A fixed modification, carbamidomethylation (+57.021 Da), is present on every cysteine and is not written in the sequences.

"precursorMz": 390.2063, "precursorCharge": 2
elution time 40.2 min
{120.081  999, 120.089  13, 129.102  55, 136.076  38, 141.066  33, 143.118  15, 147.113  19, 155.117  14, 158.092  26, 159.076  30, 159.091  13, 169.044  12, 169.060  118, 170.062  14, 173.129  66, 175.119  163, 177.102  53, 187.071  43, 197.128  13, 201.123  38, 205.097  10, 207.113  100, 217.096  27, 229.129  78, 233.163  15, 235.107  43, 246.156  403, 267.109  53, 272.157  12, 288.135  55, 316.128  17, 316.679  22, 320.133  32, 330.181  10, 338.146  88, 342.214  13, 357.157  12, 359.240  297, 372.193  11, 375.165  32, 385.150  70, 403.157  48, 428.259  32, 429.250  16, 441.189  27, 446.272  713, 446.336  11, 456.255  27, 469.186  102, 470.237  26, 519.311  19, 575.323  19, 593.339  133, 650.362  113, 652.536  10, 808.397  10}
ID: EGFSLAR (prob. 0.99)
Molecular formula: C34H54N10O11 | Monoisotopic mass: 778.3974 Da | Backbone bonds with an ion: 6 of 6 | From protein: Proprotein convertase subtilisin/kexin type 6 (PCSK6, P29122) | Residues: 819-825 | Species: Homo sapiens
Peak annotations: 120.081 is immonium F, 158.092 is y1-NH3, 159.076 is a2, 169.060 is b2-H2O, 170.062 is b2-H2O 13C, 173.129 is int. SL-CO, 175.119 is y1, 177.102 is int. GF-CO, 187.071 is b2, 201.123 is int. SL, 205.097 is int. GF, 207.113 is int. FS-CO, 217.096 is int. FS-H2O, 229.129 is y2-NH3, 235.107 is int. FS, 246.156 is y2, 316.128 is b3-H2O, 316.679 is y6-H2O^2, 342.214 is y3-NH3, 359.240 is y3, 403.157 is b4-H2O, 428.259 is y4-H2O, 429.250 is y4-NH3, 446.272 is y4, 593.339 is y5, 650.362 is y6

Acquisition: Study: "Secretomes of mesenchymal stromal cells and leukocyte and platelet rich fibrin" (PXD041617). The specimen is from Homo sapiens. Conditions of this sample: material: L-PRF conditioned medium; extract: conditioned medium, 3 kDa ultrafiltration. For digestion, trypsin was used. Acquisition: HCD on LTQ Orbitrap Elite.